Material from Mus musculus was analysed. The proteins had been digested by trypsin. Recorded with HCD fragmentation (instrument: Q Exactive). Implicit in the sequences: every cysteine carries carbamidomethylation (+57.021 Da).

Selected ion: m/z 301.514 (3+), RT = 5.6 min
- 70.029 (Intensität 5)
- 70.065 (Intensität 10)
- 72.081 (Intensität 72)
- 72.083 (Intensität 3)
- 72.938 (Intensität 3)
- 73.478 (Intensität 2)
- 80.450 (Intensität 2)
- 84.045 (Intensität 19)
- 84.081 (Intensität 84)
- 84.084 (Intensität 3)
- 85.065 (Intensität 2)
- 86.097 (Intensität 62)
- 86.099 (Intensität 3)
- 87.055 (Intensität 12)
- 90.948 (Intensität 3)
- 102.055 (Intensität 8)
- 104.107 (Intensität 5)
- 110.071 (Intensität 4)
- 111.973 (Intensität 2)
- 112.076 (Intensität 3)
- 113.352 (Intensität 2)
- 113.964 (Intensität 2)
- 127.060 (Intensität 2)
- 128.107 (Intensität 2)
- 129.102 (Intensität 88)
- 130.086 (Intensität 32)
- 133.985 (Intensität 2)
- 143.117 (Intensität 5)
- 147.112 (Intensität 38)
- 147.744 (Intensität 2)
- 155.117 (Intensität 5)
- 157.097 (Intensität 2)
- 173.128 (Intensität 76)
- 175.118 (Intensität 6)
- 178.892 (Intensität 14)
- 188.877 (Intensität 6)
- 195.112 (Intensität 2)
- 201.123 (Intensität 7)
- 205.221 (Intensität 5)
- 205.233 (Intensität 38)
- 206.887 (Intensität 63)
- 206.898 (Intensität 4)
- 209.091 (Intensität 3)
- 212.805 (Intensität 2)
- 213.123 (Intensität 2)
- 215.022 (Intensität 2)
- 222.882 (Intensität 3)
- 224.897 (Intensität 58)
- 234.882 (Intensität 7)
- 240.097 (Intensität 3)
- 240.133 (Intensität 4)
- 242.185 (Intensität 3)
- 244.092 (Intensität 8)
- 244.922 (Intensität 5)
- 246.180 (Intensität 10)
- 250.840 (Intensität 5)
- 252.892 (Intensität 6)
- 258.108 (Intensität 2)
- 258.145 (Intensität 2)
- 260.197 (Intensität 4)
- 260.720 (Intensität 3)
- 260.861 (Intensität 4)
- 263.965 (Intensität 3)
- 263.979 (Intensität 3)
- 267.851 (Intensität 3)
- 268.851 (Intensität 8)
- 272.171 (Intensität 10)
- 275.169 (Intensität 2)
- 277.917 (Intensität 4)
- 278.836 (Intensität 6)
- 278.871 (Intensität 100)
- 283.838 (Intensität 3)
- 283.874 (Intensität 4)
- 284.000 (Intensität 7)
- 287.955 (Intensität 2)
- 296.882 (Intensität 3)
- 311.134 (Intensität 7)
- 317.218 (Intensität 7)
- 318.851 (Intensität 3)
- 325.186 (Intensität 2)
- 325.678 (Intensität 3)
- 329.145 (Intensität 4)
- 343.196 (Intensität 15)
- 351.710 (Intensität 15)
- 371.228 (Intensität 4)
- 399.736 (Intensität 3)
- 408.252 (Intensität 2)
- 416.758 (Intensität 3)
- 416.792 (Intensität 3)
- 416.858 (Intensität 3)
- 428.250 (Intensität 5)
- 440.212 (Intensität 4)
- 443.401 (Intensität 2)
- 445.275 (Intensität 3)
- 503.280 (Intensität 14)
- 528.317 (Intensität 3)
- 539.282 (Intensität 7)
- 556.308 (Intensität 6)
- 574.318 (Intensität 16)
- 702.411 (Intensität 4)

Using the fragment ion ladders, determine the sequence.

From precursor m/z 301.514 and charge 3+, the neutral mass comes to 901.520 Da.

Start at 19.018 (water plus a proton) and follow the y series from the C-terminus:
y1 147.112: +128.094 = K
y2 246.180: +99.068 = V
y3 317.218: +71.038 = A
y4 445.275: +128.057 = Q
y5 574.318: +129.043 = E
y6 702.411: +128.093 = K
From: last y ion; to: whole peptide (MH+); difference: 200.12 = maybe L/I + S, or T + V; order not shown

So far the sequence reads [200.12 Da]KEQAVK, with masses in place of the unread parts.

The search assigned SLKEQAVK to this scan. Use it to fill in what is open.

- SL: calculated 200.116, observed 200.12
Peptide mass: 901.523 Da (calculated).

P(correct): 0.99
Fragment annotation: 72.081 [immonium V] | 84.045 [immonium E-H2O] | 84.081 [immonium K-NH3] | 86.097 [immonium L/I] | 102.055 [immonium E] | 129.102 [y1-H2O+] | 130.086 [y1-NH3+] | 147.112 [y1+] | 173.128 [a2+] | 201.123 [b2+] | 246.180 [y2+] | 311.134 [int(EQA-H2O)] | 317.218 [y3+] | 329.145 [int(EQA)] | 343.196 [y6-NH3++] | 351.710 [y6++] | 371.228 [int(LKE)] | 399.736 [y7-NH3++] | 408.252 [y7++] | 428.250 [y4-NH3+] | 445.275 [y4+] | 556.308 [y5-H2O+] | 574.318 [y5+] | 702.411 [y6+]